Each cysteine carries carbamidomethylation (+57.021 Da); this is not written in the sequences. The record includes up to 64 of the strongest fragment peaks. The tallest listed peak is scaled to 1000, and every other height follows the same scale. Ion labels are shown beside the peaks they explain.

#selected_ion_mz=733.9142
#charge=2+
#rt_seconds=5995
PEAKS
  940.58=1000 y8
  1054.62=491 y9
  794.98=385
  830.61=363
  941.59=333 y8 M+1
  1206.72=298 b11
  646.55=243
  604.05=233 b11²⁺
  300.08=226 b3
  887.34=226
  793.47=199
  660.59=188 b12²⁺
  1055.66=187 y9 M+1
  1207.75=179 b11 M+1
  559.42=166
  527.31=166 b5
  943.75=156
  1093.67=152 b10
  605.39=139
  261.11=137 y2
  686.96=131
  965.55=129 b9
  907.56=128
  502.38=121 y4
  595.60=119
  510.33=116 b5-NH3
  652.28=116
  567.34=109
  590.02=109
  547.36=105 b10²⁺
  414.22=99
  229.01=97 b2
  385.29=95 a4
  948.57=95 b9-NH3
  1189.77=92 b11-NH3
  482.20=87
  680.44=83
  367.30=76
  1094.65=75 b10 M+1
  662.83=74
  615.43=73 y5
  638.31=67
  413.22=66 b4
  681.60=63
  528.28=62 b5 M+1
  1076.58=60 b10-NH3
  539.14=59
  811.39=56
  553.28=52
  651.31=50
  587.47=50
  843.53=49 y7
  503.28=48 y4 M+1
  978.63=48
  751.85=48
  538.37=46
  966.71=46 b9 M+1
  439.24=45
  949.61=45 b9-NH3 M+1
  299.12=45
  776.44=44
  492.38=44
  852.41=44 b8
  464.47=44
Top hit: LDAINPNNLKILE [almost certain, 99%]
PTMs: none | Explained intensity: 57% | Bond coverage: 10 of 12 | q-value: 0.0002 | From protein: Uncharacterized N-acetyltransferase C663.13c (SPCC663.13c, O74519) | Order taken from the database: L1-D2

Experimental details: The sample originates from Schizosaccharomyces pombe OY26. Enzyme: Glu-C. Instrument: LTQ Orbitrap Elite (fragmentation by CID). Fragment m/z values are accurate only to about 0.5.